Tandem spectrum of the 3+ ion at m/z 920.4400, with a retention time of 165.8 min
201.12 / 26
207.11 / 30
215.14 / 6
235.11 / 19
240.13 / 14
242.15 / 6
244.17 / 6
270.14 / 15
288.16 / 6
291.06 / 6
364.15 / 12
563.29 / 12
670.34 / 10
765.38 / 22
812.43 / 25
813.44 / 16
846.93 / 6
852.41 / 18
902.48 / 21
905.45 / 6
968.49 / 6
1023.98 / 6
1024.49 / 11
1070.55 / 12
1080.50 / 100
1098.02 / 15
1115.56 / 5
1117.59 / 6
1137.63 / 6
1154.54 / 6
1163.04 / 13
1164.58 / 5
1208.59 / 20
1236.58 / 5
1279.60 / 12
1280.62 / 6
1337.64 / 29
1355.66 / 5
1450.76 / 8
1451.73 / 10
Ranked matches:
* SLSFEMQQDELIEKPMSPMQYAR as its M+1 isotope	90%
Modifications: none | Calculated monoisotopic mass: 2757.2812 Da
Fragment assignments: 201.12: b2, 207.11: internal-SF-CO, 235.11: internal-SF, 270.14: b3-H2O, 288.16: b3, 364.15: internal-SFE, 765.38: y6, 846.93: y14(2+), 852.41: y7, 1023.98: y17-NH3(2+), 1080.50: y9, 1098.02: y18(2+), 1208.59: y10, 1279.60: y21(2+), 1337.64: y11

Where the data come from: The sample comes from Homo sapiens. Recorded for this sample: material: colon mucosa biopsy (sigmoid); clinical group: ulcerative colitis (non-inflamed tissue); method: nanoLC C18, Q Exactive Plus, positive DDA, label-free. Proteolytic enzyme: trypsin. Fragmentation: HCD.